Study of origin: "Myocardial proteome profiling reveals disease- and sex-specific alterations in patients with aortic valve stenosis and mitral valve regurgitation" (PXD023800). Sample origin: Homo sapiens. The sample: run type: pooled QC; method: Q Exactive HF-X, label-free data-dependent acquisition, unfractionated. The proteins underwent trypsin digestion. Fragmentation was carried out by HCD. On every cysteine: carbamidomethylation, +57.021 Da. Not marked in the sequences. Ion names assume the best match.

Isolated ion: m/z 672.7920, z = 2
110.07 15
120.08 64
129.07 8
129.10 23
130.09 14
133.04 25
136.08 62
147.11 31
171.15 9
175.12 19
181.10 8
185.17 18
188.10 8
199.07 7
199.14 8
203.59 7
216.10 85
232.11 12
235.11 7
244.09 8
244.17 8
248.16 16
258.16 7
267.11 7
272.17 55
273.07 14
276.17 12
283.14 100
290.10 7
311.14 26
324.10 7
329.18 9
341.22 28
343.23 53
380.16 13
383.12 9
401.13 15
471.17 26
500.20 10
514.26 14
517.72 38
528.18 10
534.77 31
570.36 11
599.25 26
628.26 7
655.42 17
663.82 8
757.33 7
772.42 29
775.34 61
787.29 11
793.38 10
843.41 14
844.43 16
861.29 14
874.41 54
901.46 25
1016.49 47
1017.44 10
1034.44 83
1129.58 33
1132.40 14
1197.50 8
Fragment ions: y1+ +K (147.11), y2+ +T (248.16), y4+ +HE (514.26), y6+ +TC (775.34), y7+ +V (874.41), y8+ +C (1034.44), y8++ (517.72), y9+ +Y (1197.50), y9++ (599.25), b2+ +FY (311.14), b3+ +C (471.17), y1-H2O+ (129.10), y1-NH3+ (130.09), y6-H2O+ (757.33), a2+ (283.14), internal HE (267.11), internal YC (324.10), immonium H (110.07), immonium F (120.08), immonium C(cam) (133.04), immonium Y (136.08)
Proposed sequence: FYCVTCHETK
Reliability: 0.99
Molecular formula: C58H85N15O18S2
Monoisotopic mass: 1343.5638 Da
Precursor mass error: +4.2 ppm
Bond coverage: 7 of 9
Source protein: Four and a half LIM domains protein 1 (FHL1, Q13642)
Residues: 148-157
Taxon: Homo sapiens
Measured neutral mass: 1343.569 Da
Cleavage: one end was not made by the enzyme
Residues whose order the peaks leave open: T5-C6, H7-E8